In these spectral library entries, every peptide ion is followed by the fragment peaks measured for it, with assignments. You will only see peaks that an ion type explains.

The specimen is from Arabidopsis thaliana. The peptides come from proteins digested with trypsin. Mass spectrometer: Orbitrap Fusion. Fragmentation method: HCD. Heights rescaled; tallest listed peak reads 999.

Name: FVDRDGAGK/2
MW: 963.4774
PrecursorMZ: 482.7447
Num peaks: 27
84.080 510 immonium K-NH3
101.107 46 immonium K
120.080 999 immonium F
129.102 583 y1-H2O
130.086 319 y1-NH3
147.112 345 y1
186.123 101 y2-H2O
204.133 250 y2
219.148 530 a2
247.143 113 b2
258.144 65 y3-NH3
302.165 56 y6 2+
332.191 150 y4
409.212 194 y8 2+
473.736 101 prec-H2O 2+
603.322 64 y6
633.299 193 b5
690.316 84 b6
700.337 88 y7-H2O
701.318 96 y7-NH3
718.344 524 y7
733.361 245 a7
761.354 267 b7
790.377 103 a8
799.396 51 y8-H2O
817.406 211 y8
818.375 339 b8
ID confidence: 0.99

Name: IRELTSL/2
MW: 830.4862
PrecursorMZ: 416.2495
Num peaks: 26
74.060 82 immonium T
86.096 999 immonium L/I
132.102 631 y1
161.092 26 internal TS-CO
171.076 53 internal TS-H2O
189.087 50 internal TS
197.129 41 internal LT-H2O
201.123 103 y2-H2O
215.139 24 internal LT
219.134 393 y2
253.166 169 b2-NH3
270.193 94 b2
341.697 56 b6-H2O 2+
350.703 28 b6 2+
371.240 100 a3
382.210 75 b3-NH3
399.236 195 b3
484.325 169 a4
512.319 236 b4
585.373 222 a5
595.357 288 b5-H2O
613.367 215 b5
672.404 238 a6
682.389 196 b6-H2O
700.399 202 b6
718.417 22 y6
ID confidence: 0.98

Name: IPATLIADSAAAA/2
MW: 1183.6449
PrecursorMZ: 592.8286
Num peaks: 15
86.096 293 immonium L/I
143.081 177 y2-H2O
161.092 530 y2
270.146 90 internal PAT
365.217 100 b4-H2O
383.230 189 b4
478.302 109 b5-H2O
496.313 461 b5
609.398 374 b6
680.435 225 b7
795.463 367 b8
864.483 999 b9-H2O
882.494 385 b9
935.519 381 b10-H2O
953.532 324 b10
ID confidence: 0.99

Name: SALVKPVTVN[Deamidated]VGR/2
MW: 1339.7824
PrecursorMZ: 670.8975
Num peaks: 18
131.081 36 a2
158.092 22 y1-NH3
159.076 114 b2
175.119 43 y1
228.170 148 internal VK
272.160 958 b3
331.209 294 y3
343.233 100 a4
371.229 166 b4
373.208 360 y7 2+
421.737 28 y8 2+
485.790 71 y9 2+
646.350 65 y6
745.420 22 y7
825.452 31 y8-NH3
842.471 999 y8
970.565 189 y9
1069.633 30 y10
ID confidence: 0.99

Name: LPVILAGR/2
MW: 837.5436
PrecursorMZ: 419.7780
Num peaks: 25
86.096 815 immonium L/I
112.087 20 immonium R-NH3
158.092 35 y1-NH3
169.133 560 internal PV-CO
175.118 82 y1
183.148 130 a2
185.165 47 internal VI-CO
197.128 369 internal PV
199.180 342 internal IL-CO
211.143 160 b2
213.159 36 internal VI
215.113 29 y2-NH3
227.175 38 internal IL
232.140 35 y2
286.151 65 y3-NH3
303.177 154 y3
310.211 164 b3
363.237 177 y7 2+
395.303 27 a4
399.233 27 y4-NH3
416.261 429 y4
423.297 28 b4
529.344 999 y5
628.412 574 y6
725.471 263 y7
ID confidence: 0.99

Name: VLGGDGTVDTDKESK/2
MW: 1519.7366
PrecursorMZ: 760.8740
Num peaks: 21
129.102 97 y1-H2O
185.164 999 a2
213.159 477 b2
234.144 199 y2
343.161 92 internal LGGD
345.173 96 y3-H2O
363.187 125 y3
491.280 194 y4
626.286 184 y12 2+
645.794 208 y13-H2O 2+
654.805 659 y13 2+
702.338 165 y14-H2O 2+
707.358 177 y6
711.343 396 y14 2+
751.859 159 prec-H2O 2+
822.388 393 y7
921.451 394 y8
1079.525 311 y10
1251.574 133 y12
1290.590 212 y13-H2O
1308.600 946 y13
ID confidence: 0.99